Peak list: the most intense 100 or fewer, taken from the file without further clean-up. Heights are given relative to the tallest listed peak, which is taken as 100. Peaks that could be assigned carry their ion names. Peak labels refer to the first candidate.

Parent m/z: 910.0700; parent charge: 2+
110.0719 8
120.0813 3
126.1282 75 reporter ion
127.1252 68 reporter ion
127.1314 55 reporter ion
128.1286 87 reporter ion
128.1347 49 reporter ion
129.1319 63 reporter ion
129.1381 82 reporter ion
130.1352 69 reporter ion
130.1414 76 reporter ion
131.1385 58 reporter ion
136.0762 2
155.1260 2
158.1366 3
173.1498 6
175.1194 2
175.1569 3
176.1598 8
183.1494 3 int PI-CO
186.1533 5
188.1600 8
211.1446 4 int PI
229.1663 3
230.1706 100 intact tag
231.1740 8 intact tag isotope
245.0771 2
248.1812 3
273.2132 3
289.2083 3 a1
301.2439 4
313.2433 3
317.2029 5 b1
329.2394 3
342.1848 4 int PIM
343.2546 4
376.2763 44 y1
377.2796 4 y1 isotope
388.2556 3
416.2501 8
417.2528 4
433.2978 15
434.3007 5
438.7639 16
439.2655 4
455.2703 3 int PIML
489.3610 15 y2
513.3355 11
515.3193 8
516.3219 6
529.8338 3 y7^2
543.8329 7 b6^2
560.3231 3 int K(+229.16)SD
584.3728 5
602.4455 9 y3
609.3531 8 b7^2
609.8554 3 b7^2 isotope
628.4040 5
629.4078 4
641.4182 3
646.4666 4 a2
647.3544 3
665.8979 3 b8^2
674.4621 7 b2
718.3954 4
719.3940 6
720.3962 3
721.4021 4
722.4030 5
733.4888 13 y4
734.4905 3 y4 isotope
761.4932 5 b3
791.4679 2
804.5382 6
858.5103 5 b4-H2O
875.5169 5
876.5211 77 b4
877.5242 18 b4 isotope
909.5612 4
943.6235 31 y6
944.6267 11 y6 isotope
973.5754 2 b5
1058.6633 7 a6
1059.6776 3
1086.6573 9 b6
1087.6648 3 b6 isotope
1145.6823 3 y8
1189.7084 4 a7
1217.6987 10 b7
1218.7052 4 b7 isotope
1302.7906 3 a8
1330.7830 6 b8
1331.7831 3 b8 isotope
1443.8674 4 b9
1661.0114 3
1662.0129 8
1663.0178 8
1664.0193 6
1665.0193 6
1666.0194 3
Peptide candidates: {"(+229.16)-SK(+229.16)SDPIMLLK(+229.16)": "almost certain, 99%"}
Elemental formula: C74[13C]12H150N15[15N]3O21S | Mass error: -0.2 ppm | Share of listed intensity explained: 82% | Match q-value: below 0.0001 | Source protein: Pyruvate dehydrogenase E1 component subunit alpha, somatic form, mitochondrial (Pdha1, P35486) | Position in protein: 312-321 | Species: Mus musculus | Neutral mass: 1818.125 Da | Order not fixed by the main ion series: none

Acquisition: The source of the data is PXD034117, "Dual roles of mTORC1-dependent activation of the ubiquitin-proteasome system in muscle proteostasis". The origin of the sample is Mus musculus. Digestion protease: trypsin. Acquisition instrument: Q Exactive HF.